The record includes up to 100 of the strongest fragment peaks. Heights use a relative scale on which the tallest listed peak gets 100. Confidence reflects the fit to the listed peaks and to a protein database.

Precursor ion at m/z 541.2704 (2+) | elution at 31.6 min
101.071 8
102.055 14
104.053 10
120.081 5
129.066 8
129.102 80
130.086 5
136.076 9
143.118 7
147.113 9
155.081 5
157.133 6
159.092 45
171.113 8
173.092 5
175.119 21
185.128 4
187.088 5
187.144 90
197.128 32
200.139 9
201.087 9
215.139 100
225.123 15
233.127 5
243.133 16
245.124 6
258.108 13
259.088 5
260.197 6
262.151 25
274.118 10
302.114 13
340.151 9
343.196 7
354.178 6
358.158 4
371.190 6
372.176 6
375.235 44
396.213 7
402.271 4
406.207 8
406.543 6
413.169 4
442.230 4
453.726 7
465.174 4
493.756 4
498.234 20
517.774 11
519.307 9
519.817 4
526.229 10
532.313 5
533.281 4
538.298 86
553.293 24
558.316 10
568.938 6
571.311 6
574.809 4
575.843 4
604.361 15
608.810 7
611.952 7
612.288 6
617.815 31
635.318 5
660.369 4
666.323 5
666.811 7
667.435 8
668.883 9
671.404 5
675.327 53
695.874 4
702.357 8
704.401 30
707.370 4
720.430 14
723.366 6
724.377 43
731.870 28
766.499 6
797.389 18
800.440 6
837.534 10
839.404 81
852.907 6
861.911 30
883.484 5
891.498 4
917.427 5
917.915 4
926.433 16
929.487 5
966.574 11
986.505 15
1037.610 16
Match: EIDWYLSR
Certainty: firm
Modified residues: none; Mass error: +2.1 ppm; Share of listed intensity explained: 36%; Cleavages seen: 6 of 7; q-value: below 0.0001; From protein: Aminoglycoside phosphotransferase domain-containing protein (Amuc_0030, B2UL88); Location: 187-194; Organism: Akkermansia muciniphila; Stretches of unproven order: E1-I2
Peak annotations:
- 175.12: y1
- 262.15: y2
- 375.24: y3
- 538.30: y4
- 724.38: y5
- 839.40: y6
- 243.13: b2
- 358.16: b3
- 245.12: y2-NH3
- 354.18: y5-NH3++
- 225.12: b2-H2O
- 340.15: b3-H2O
- 526.23: b4-H2O
- 102.06: a1
- 215.14: a2
- 465.17: DWY internal
- 136.08: Imm-Y
- 159.09: Imm-W

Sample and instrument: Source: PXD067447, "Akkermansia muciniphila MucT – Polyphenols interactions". organism=Akkermansia muciniphila ATCC BAA-835. Sample details: strain: MucT (ATCC BAA-835); material: cells; medium: basal medium; treatment: vehicle control; time: 12 h. Digestion was done with trypsin. The measurements used Orbitrap Exploris 480 as the mass spectrometer and HCD for fragmentation.